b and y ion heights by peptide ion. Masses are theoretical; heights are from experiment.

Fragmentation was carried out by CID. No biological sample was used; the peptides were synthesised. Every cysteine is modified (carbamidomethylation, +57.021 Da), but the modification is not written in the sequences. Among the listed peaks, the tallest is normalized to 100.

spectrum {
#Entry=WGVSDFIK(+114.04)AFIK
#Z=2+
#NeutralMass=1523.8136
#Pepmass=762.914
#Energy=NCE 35
# peak_mz;Abundance;annotation
244.108;25;b2
260.197;11;y2
343.176;20;b3
407.265;23;y3
417.266;2;y6(2+)
430.208;4;b4
478.302;59;y4
490.800;3;y7(2+)
545.235;19;b5
548.313;3;y8(2+)
591.830;13;y9(2+)
633.319;1;b10(2+)
641.364;33;y10(2+)
669.874;21;y11(2+)
689.861;4;b11(2+)
692.304;9;b6
720.440;91;y5
805.388;22;b7
833.524;52;y6
980.593;55;y7
1047.526;29;b8
1095.620;40;y8
1118.563;20;b9
1182.652;100;y9
1265.631;16;b10
1281.720;9;y10
1338.742;9;y11
1378.715;22;b11
}

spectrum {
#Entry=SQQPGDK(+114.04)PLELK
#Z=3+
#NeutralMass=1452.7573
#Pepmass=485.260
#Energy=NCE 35
# peak_mz;Abundance;annotation
147.113;2;y1
216.098;25;b2
260.197;16;y2
300.192;16;y5(2+)
344.156;15;b3
389.239;3;y3
421.261;25;y6(2+)
428.201;15;b7(2+)
441.209;5;b4
476.728;7;b8(2+)
478.774;7;y7(2+)
498.231;2;b5
502.324;2;y4
507.285;5;y8(2+)
555.811;100;y9(2+)
597.791;15;b10(2+)
599.376;42;y5
613.258;50;b6
619.841;95;y10(2+)
654.333;2;b11(2+)
683.870;2;y11(2+)
841.514;2;y6
855.396;3;b7
}

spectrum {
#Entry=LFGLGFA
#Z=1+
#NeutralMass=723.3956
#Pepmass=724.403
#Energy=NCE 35
# peak_mz;Abundance;annotation
237.123;2;y2
261.160;2;b2
294.145;3;y3
318.181;15;b3
407.229;7;y4
431.265;13;b4
464.250;20;y5
488.287;19;b5
611.319;8;y6
635.355;100;b6
}

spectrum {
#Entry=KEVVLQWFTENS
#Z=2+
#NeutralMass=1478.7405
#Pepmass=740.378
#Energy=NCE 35
# peak_mz;Abundance;annotation
220.093;5;y2
258.145;7;b2
349.135;6;y3
357.213;14;b3
450.183;19;y4
456.282;40;b4
566.313;3;b9(2+)
569.366;65;b5
597.251;42;y5
630.835;6;b10(2+)
687.856;62;b11(2+)
697.424;100;b6
783.331;65;y6
883.504;78;b7
911.389;43;y7
1024.473;33;y8
1030.572;57;b8
1123.542;9;y9
1131.620;23;b9
1222.610;3;y10
1260.662;32;b10
1351.653;2;y11
}

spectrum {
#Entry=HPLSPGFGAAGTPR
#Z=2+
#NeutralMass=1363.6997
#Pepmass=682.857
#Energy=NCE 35
# peak_mz;Abundance;annotation
235.119;45;b2
272.172;2;y2
348.203;4;b3
373.219;2;y3
417.217;7;y9(2+)
430.241;2;y4
435.235;8;b4
465.743;9;y10(2+)
501.278;3;y5
509.259;6;y11(2+)
565.801;1;y12(2+)
572.315;2;y6
589.309;3;b6
614.328;96;y13(2+)
629.337;5;y7
736.378;2;b7
776.405;2;y8
793.399;1;b8
833.426;3;y9
864.436;3;b9
930.479;38;y10
935.473;2;b10
1017.511;55;y11
1093.542;2;b12
1130.595;100;y12
1227.648;8;y13
}

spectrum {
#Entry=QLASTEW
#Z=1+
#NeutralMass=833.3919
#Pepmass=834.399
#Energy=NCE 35
# peak_mz;Abundance;annotation
242.150;4;b2
313.187;10;b3
334.140;5;y2
400.219;7;b4
435.187;7;y3
501.267;16;b5
522.219;17;y4
593.257;22;y5
630.309;100;b6
706.341;4;y6
}

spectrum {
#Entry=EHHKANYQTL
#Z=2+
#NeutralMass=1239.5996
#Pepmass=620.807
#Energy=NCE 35
# peak_mz;Abundance;annotation
233.150;11;y2
267.109;21;b2
361.208;11;y3
404.168;16;b3
487.756;26;y8(2+)
504.736;16;b8(2+)
532.263;11;b4
555.260;53;b9(2+)
556.286;26;y9(2+)
603.300;100;b5
717.343;5;b6
837.446;21;y7
880.406;5;b7
974.505;74;y8
1008.465;11;b8
}

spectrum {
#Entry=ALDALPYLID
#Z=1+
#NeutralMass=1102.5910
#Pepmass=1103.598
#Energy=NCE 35
# peak_mz;Abundance;annotation
484.277;4;b5
620.329;66;y5
733.413;5;y6
744.393;17;b7
804.450;2;y7
857.477;70;b8
970.561;100;b9
}

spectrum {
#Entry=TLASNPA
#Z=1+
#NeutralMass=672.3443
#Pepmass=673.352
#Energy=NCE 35
# peak_mz;Abundance;annotation
215.139;5;b2
286.176;12;b3
301.151;9;y3
388.183;6;y4
459.220;21;y5
487.251;100;b5
584.304;9;b6
}

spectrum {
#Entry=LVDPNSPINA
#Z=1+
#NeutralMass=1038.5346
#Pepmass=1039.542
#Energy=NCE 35
# peak_mz;Abundance;annotation
414.235;30;y4
501.267;14;y5
539.282;2;b5
615.310;3;y6
626.314;38;b6
712.362;99;y7
723.367;4;b7
827.389;100;y8
836.451;47;b8
950.494;46;b9
}

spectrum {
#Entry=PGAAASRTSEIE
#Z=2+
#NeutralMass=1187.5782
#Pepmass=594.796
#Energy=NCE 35
# peak_mz;Abundance;annotation
226.119;10;b3
261.145;10;y2
297.156;9;b4
368.193;8;b5
400.206;3;b9(2+)
446.722;2;y8(2+)
455.225;12;b6
464.728;100;b10(2+)
477.219;2;y4
521.270;95;b11(2+)
578.267;2;y5
611.326;9;b7
712.374;6;b8
734.368;6;y6
799.406;7;b9
821.400;26;y7
892.437;27;y8
928.448;55;b10
963.474;13;y9
1034.511;9;y10
1041.532;15;b11
1091.533;10;y11
}